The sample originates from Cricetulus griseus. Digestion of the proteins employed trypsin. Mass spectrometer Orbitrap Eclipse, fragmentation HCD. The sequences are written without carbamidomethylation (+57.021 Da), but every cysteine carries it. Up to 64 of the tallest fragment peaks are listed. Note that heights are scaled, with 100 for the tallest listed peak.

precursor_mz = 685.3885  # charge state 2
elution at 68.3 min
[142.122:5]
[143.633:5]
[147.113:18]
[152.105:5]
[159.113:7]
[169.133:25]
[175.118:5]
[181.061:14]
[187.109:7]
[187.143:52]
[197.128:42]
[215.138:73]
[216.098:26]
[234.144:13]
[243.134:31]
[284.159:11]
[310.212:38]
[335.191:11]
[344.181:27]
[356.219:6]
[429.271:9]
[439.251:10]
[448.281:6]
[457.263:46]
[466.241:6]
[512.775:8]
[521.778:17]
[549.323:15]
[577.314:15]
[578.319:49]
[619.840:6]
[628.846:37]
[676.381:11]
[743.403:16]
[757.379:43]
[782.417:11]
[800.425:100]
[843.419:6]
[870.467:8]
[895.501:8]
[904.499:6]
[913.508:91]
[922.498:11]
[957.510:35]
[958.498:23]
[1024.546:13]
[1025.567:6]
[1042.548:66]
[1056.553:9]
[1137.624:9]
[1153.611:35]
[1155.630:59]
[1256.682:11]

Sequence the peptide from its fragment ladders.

Precursor (2+) at m/z 685.3885: neutral mass 1368.762 Da.

y ladder from the C-terminus, baseline water + proton = 19.018:
y1 147.113: +128.095 = K
y2 234.144: +87.031 = S
y3 335.191: +101.047 = T
y5 549.323: +214.132 = perhaps L/I + T (order unknown)
y7 743.403: +194.080 = perhaps G + H (order unknown)
y8 800.425: +57.022 = G
y9 913.508: +113.083 = L/I
y10 1042.548: +129.040 = E
y11 1155.630: +113.082 = L/I
y12 1256.682: +101.052 = T
Difference between MH+ and the last y ion: 113.09 = L/I

For the b series, read from the N-terminus and start from a proton (1.007):
b2 215.138: +214.131 = perhaps L/I + T (order unknown)
b4 457.263: +242.125 = perhaps E + L/I, or K + N (order unknown)
b ion 922.498: +465.235 = a gap, left open

b 922.498 plus y 549.323 differs from the neutral mass plus two protons by 101.04 = T
b 922.498 plus y 335.191 differs from the neutral mass plus two protons by 113.09 = L/I

That gives LTLELG[194.080]TLTSK; these steps do not settle the rest. Any L could be I.

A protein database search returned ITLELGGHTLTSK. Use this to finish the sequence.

- GH: calculated 194.080, observed 194.080
Calculated mass 1368.761 Da; observed 1368.762 Da.

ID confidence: 99%
Peak labels: 147.113 y1; 234.144 y2; 335.191 y3; 549.323 y5; 743.403 y7; 800.425 y8; 913.508 y9; 1042.548 y10; 521.778 y10++; 1155.630 y11; 578.319 y11++; 1256.682 y12; 628.846 y12++; 215.138 b2; 457.263 b4; 922.498 b9; 782.417 y8-H2O; 895.501 y9-H2O; 1024.546 y10-H2O; 512.775 y10-H2O++; 1137.624 y11-H2O; 619.840 y12-H2O++; 197.128 b2-H2O; 310.212 b3-H2O; 439.251 b4-H2O; 187.143 a2; 429.271 a4; 676.381 p-H2O++; 243.134 int LE; 344.181 int TLE; 356.219 int LEL